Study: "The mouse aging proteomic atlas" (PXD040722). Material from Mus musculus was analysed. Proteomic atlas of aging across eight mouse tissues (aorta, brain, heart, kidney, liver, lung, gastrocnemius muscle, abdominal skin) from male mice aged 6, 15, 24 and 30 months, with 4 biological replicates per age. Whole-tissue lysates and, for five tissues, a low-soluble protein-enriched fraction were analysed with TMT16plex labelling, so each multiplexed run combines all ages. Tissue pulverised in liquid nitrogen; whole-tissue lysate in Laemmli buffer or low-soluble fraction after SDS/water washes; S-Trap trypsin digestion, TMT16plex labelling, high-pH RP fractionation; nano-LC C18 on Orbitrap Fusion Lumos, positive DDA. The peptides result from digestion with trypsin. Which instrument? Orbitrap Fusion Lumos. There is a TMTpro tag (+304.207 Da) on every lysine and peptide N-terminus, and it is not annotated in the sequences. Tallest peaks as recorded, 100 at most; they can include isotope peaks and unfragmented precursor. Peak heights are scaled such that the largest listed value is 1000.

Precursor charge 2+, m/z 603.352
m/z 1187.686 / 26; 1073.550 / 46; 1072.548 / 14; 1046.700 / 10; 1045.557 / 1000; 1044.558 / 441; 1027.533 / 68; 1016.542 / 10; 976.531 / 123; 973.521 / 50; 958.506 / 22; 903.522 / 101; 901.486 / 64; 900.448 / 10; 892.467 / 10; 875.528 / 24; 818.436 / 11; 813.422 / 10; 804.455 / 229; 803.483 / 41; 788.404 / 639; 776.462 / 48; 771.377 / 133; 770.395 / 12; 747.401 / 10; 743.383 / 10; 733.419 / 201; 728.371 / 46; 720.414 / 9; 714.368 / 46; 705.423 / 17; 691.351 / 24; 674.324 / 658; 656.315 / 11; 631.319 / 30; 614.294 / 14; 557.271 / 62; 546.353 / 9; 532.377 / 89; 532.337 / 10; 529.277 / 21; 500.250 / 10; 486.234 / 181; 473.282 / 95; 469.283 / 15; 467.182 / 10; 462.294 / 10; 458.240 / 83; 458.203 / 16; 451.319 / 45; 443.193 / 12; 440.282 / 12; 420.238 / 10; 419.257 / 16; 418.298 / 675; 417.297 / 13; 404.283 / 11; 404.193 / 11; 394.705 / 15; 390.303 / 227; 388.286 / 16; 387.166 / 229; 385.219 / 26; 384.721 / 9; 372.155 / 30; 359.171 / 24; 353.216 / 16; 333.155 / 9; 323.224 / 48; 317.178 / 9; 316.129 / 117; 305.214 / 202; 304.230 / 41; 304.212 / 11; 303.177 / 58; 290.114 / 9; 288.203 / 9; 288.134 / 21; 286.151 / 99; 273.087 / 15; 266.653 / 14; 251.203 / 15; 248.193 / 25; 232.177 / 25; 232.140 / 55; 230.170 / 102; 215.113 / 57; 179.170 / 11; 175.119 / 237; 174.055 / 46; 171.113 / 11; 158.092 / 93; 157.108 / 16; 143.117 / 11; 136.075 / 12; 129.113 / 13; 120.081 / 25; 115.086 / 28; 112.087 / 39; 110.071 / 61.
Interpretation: LPW[+31.9898]AVAGR (prob. 0.90)
PTMs: dioxidation on W3
Formula: C49[13C]7H89N13[15N]2O14
Monoisotopic mass: 1204.6889 Da
Matched intensity: 60%
Backbone bonds with an ion: 7 of 7
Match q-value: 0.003
Source protein: Saccharopine dehydrogenase-like oxidoreductase (Sccpdh, Q8R127)
Location: 40-47
Protein's organism: Mus musculus
Ion assignments:
- 418.298: b1
- 674.324: y6-NH3
- 788.404: y7
- 175.119: y1
- 387.166: internal PW[+31.9898]A
- 804.455: b4
- 390.303: a1
- 305.214: intact tag
- 733.419: b3
- 486.234: internal PW[+31.9898]AV
- 771.377: y7-NH3
- 316.129: internal PW[+31.9898]
- 903.522: b5
- 286.151: y3-NH3
- 473.282: y5
- 158.092: y1-NH3
- 557.271: internal PW[+31.9898]AVA
- 303.177: y3
- 215.113: y2-NH3
- 232.140: y2
- 776.462: a4
- 112.087: imm(R-NH3)
- 385.219: y4-NH3
- 691.351: y6
- 875.528: a5
- 288.134: internal PW[+31.9898]-CO
- 705.423: a3
- 157.108: y1-H2O
- 394.705: y7++
- 614.294: internal PW[+31.9898]AVAG
- 129.113: imm(R)
- 143.117: internal AV-CO
- 171.113: internal AV
- 290.114: internal W[+31.9898]A